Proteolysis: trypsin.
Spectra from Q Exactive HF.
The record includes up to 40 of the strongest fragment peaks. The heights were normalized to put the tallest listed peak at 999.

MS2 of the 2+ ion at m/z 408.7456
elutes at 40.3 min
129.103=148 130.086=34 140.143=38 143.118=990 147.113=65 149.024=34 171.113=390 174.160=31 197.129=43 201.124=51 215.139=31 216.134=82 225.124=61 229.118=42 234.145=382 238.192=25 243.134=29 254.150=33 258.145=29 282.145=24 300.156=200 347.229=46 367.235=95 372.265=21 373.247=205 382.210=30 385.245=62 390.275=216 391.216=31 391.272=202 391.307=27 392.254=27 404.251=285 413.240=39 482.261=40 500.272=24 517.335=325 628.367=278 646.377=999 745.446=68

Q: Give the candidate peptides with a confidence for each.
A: AVELGISK (confidence 99%)

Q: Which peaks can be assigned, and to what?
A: 129.103 = y1-H2O; 130.086 = y1-NH3; 143.118 = a2; 147.113 = y1; 171.113 = b2; 201.124 = IS internal; 215.139 = EL-CO internal; 216.134 = y2-H2O; 225.124 = EL-H2O internal; 229.118 = VE internal; 234.145 = y2; 243.134 = EL internal; 258.145 = GIS internal; 282.145 = b3-H2O; 300.156 = b3; 347.229 = y3; 385.245 = a4; 404.251 = y4; 413.240 = b4; 517.335 = y5; 628.367 = y6-H2O; 646.377 = y6; 745.446 = y7

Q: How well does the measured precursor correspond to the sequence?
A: We calculate m/z 408.7449, so the error is +1.7 ppm.

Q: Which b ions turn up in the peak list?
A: b2, b3 and b4.

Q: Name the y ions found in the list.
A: y1, y2, y3, y4, y5, y6 and y7.